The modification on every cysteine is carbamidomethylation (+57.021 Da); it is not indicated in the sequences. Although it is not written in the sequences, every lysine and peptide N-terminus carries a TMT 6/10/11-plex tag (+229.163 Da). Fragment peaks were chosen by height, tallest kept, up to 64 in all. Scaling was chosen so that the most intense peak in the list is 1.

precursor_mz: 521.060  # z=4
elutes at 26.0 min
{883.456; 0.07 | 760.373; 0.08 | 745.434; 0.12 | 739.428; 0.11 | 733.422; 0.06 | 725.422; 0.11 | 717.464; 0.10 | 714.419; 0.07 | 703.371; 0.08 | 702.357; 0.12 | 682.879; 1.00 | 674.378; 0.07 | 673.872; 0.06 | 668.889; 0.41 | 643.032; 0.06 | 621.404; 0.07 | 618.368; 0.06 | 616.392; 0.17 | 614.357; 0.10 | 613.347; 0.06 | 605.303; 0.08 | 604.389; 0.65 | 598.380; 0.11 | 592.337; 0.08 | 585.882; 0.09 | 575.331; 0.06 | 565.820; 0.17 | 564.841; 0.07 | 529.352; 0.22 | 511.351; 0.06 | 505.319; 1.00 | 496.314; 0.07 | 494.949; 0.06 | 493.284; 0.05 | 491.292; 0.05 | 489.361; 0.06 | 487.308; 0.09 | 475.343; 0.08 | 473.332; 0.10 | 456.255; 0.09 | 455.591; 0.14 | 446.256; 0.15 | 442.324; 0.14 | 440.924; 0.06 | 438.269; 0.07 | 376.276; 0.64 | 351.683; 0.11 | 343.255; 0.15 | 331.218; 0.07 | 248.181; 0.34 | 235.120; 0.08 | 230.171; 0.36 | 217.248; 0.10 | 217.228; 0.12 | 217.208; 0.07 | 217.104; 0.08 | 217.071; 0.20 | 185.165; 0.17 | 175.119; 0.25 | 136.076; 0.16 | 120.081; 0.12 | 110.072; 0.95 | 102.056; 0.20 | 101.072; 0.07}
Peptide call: LVSSETQRPHLVEK
Est. probability: 99%
Intensity explained: 67% | Residues whose order the peaks leave open: Q7-R8
Peak assignments: imm Q (101.072), imm E (102.056), imm H (110.072), cleaved tag (230.171), PH internal (235.120), b1+ (343.255), y1+ (376.276), b2+ (442.324), b10+++ (455.591), y2-H2O+ (487.308), b11+++ (493.284), y2+ (505.319), b3-H2O+ (511.351), b3+ (529.352), b8++ (565.820), b4-H2O+ (598.380), y3+ (604.389), b9++ (614.357), b4+ (616.392), y8++ (618.368), y9++ (668.889), b10-H2O++ (673.872), b10-NH3++ (674.378), b10++ (682.879), y4+ (717.464), y10++ (733.422), b11++ (739.428), b5+ (745.434)

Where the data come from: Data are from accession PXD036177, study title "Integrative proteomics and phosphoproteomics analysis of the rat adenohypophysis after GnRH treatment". The biological source of the sample is Rattus norvegicus. The proteins were cleaved with trypsin. The spectra come from Q Exactive HF, and fragmentation was by HCD.